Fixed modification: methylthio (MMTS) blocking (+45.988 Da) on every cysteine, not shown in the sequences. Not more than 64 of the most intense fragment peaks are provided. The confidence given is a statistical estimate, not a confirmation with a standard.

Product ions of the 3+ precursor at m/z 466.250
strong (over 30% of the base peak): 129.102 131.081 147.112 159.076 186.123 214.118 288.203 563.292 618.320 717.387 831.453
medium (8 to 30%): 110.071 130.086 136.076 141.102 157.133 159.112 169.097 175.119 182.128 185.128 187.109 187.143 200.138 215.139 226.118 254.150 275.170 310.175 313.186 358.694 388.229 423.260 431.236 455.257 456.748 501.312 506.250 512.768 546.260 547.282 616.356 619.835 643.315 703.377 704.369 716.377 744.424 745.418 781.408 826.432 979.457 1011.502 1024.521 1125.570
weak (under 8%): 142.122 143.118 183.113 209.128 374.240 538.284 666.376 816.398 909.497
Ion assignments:
129.102: y1-18
130.086: y1-17
131.081: a2
136.076: imm. Y
147.112: y1
159.076: b2
254.150: b3-18
310.175: y2
423.260: y3
455.257: y7^2+
512.768: y8^2+
538.284: y4
563.292: y9^2+
619.835: y10^2+
666.376: y5
781.408: y6
909.497: y7
1024.521: y8
1125.570: y9
Best match: SAITDKDKDLYK
Confidence: 99%
Mods: none
Theoretical neutral mass: 1395.7246 Da
Matched intensity: 35%
Protein match: Suppressor of lethality of KEX2 GAS1 double null mutant protein 1 (SKG1, P36169)
Location: 304-315
Protein's organism: Saccharomyces cerevisiae

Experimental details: Material from Saccharomyces cerevisiae was analysed. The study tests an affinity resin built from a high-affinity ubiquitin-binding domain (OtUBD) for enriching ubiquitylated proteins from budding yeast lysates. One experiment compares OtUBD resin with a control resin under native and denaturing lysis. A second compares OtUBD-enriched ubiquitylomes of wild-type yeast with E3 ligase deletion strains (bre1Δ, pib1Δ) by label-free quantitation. Conditions of this sample: material: whole cell lysate, affinity pulldown eluate; medium: YPD; time: mid-exponential phase. Digestion: trypsin. Data were collected on Q Exactive.